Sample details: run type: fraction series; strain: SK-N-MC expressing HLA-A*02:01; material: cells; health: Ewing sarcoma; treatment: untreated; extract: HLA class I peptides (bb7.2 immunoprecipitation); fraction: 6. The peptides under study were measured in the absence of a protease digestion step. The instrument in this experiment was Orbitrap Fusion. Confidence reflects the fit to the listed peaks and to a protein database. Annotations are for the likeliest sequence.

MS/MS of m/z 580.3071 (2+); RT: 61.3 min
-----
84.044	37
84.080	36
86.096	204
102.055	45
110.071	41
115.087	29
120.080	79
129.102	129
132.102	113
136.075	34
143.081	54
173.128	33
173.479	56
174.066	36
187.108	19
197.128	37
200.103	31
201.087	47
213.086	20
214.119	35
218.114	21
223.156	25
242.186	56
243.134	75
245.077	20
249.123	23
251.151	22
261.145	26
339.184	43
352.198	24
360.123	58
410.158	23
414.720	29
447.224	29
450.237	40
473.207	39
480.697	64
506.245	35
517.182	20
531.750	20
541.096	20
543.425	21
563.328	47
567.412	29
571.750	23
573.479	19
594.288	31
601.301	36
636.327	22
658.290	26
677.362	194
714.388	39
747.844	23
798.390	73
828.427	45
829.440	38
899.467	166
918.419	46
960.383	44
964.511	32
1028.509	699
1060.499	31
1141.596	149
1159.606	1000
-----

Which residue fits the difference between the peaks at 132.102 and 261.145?
The gap equals 129.043 and corresponds to glutamate (E), which has a residue mass of 129.043.

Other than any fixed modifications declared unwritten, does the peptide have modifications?
Yes, it is modified: oxidation on M5.

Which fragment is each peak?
[(132.102, "y1+ +I"), (261.145, "y2+ +E"), (918.419, "y8+"), (242.186, "b2+ +KL"), (601.301, "b5+ +PDM[Oxidation]"), (714.388, "b6+ +L"), (828.427, "b7+ +N"), (414.720, "b7++"), (899.467, "b8+ +A"), (450.237, "b8++"), (1028.509, "b9+ +E"), (243.134, "y2-H2O+"), (964.511, "b9-CH4SO+"), (506.245, "b9-NH3++"), (1159.606, "prec+"), (360.123, "int PDM[Oxidation]"), (473.207, "int LPDM[Oxidation]"), (658.290, "int PDM[Oxidation]LNA"), (84.044, "Imm-E-H2O"), (84.080, "Imm-K-NH3"), (86.096, "Imm-L/I"), (102.055, "Imm-E")]

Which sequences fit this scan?
KLPDM[Oxidation]LNAEI - 99%

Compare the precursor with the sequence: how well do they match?
The calculated m/z is 580.3050, so the error is +3.6 ppm.

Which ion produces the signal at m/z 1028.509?
The signal at m/z 1028.509 corresponds to b9+, namely the first 9 residues (KLPDMLNAE), charge 1+.